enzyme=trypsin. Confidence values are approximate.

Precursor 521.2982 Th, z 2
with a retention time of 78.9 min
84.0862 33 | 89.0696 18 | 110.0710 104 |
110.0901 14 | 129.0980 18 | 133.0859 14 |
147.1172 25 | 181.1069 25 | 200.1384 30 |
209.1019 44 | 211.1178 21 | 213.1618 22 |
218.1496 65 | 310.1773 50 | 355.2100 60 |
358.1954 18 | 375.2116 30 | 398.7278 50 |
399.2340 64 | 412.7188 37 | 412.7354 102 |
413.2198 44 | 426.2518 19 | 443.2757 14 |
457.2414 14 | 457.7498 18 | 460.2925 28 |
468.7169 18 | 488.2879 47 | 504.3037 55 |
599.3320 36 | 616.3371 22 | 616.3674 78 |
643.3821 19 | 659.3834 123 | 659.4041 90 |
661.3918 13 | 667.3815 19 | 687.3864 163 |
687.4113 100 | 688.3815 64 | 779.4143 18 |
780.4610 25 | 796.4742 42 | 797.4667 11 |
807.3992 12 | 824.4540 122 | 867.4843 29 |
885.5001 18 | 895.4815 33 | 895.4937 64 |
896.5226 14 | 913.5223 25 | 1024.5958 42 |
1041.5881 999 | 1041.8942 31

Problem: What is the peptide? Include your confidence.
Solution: RAFIQAHAK (secure)

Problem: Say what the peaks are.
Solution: {"immonium H": 110.0710, "y2-H2O": 200.1384, "b2-NH3": 211.1178, "y2": 218.1496, "y3": 355.2100, "b3": 375.2116, "b7++": 412.7354, "y4": 426.2518, "b5-NH3": 599.3320, "b5": 616.3674, "a6": 659.4041, "y6": 667.3815, "b6": 687.3864, "b7": 824.4540, "y8": 885.5001, "b8": 895.4937}